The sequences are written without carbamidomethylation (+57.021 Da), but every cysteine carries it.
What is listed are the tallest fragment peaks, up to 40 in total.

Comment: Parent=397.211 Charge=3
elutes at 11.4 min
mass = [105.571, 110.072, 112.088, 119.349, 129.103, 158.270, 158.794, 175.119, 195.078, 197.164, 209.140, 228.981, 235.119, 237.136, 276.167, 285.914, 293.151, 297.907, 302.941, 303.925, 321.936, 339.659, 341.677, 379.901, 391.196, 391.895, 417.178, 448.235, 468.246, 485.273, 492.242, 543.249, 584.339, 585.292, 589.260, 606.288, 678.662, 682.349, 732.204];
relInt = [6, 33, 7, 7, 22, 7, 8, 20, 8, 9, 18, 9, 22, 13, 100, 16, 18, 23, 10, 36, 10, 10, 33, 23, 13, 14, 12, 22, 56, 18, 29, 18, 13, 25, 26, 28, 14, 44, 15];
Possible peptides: {"KIENVNTDTR": "99%"}
Calculated monoisotopic mass: 1188.6099 Da; Intensity explained: 38%; From protein: Peptidyl-prolyl cis-trans isomerase (Ppib, A0A7M6UEA8); Taxon: Apis mellifera; Precursor neutral mass: 1188.611 Da; Stretches of unproven order: K1-N4
Fragment assignments: {"112.088": "imm R-NH3", "175.119": "y1", "276.167": "y2", "391.196": "y3", "468.246": "b4-NH3", "485.273": "b4", "492.242": "y4", "584.339": "b5", "589.260": "y5-NH3", "606.288": "y5"}

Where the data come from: The sample was taken from Apis mellifera. Sample details: material: crude venom. Digested with trypsin. The data come from Q Exactive HF-X.